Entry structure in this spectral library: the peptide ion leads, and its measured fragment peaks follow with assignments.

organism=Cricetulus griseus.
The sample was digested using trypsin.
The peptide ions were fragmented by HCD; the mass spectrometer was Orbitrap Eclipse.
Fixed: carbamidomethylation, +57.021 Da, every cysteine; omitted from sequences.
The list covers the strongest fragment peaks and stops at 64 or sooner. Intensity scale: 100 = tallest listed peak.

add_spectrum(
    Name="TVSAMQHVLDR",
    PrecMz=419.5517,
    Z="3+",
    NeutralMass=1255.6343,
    ions={131.081: (11, "internal SA-CO"), 136.075: 13, 141.066: (17, "internal SA-H2O"), 141.101: 3, 147.113: 14, 149.024: 7, 157.133: 14, 159.076: (18, "internal SA"), 159.091: 3, 169.097: 3, 173.128: (100, "a2"), 173.147: 3, 175.118: (21, "y1"), 185.128: 3, 185.165: 7, 187.072: 12, 187.143: 7, 197.128: 3, 201.122: (17, "b2"), 215.139: 3, 235.107: 3, 243.135: (3, "y4-NH3^2"), 260.104: (4, "internal MQ"), 290.112: 3, 290.148: (4, "y2"), 294.181: 16, 303.176: 3, 320.182: (12, "y5^2"), 327.693: 9, 358.162: 5, 363.717: 6, 375.206: (5, "y6-H2O^2"), 375.700: (4, "y6-NH3^2"), 384.211: (3, "y6^2"), 403.232: (11, "y3"), 409.205: 9, 416.260: 8, 432.212: 3, 449.733: (9, "y7^2"), 460.288: 4, 485.251: (7, "y8^2"), 486.294: 5, 501.312: 3, 502.299: (15, "y4"), 520.245: (6, "y9-NH3^2"), 520.753: 3, 521.241: 3, 528.765: (32, "y9^2"), 538.248: 11, 573.373: 4, 578.301: (3, "y10^2"), 625.289: 7, 639.355: (27, "y5"), 651.333: 16, 652.334: 18, 654.382: 10, 655.362: 3, 726.424: 11, 739.364: 3, 750.390: (4, "y6-NH3"), 766.362: 6, 767.386: 24, 768.401: 6, 898.453: (5, "y7")}
)
Posterior probability: 0.99